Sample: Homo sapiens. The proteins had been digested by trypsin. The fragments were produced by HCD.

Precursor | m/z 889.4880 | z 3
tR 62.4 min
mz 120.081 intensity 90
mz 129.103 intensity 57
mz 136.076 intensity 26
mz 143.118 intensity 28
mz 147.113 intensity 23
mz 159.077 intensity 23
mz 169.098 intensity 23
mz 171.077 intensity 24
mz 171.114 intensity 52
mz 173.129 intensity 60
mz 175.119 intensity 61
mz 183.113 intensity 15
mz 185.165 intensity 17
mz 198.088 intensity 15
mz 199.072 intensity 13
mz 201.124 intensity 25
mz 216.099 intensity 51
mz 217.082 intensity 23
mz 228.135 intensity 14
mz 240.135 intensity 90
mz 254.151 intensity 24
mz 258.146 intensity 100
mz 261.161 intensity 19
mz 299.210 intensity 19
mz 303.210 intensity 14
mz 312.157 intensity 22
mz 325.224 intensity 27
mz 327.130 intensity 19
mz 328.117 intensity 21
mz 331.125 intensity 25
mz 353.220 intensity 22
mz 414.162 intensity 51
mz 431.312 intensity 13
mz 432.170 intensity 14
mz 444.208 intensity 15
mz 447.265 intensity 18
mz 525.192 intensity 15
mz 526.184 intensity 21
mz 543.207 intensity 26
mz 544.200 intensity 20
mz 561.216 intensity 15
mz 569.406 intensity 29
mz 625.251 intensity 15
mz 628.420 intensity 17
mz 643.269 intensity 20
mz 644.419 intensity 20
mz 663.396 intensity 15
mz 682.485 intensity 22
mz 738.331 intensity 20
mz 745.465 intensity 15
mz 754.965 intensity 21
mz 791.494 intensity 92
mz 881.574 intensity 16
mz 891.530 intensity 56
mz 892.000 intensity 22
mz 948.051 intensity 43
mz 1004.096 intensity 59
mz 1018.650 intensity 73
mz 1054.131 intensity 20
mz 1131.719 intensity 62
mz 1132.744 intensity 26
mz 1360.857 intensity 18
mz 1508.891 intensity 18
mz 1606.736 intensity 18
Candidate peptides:
1. TDNTEVLLSADFTGAIKVFVNKRK | 0.99
Modifications: none
Monoisotopic mass: 2665.4439 Da
Cleavages seen: 13 of 23
Protein match: WD repeat-containing protein 44 (WDR44, Q5JSH3)
Position in protein: 887-910
Observed mass: 2665.442 Da
Peak labels: 120.081 -> F immonium; 129.103 -> y1-H2O+; 147.113 -> y1+; 199.072 -> b2-H2O+; 217.082 -> b2+; 303.210 -> y2+; 331.125 -> b3+; 414.162 -> b4-H2O+; 431.312 -> y3+; 432.170 -> b4+; 444.208 -> int. NTEV; 543.207 -> b5-H2O+; 561.216 -> b5+; 643.269 -> b6-NH3+; 644.419 -> y5+; 745.465 -> y13-H2O++; 791.494 -> y6+; 1004.096 -> y18++; 1018.650 -> y8+; 1131.719 -> y9+; 1360.857 -> y12+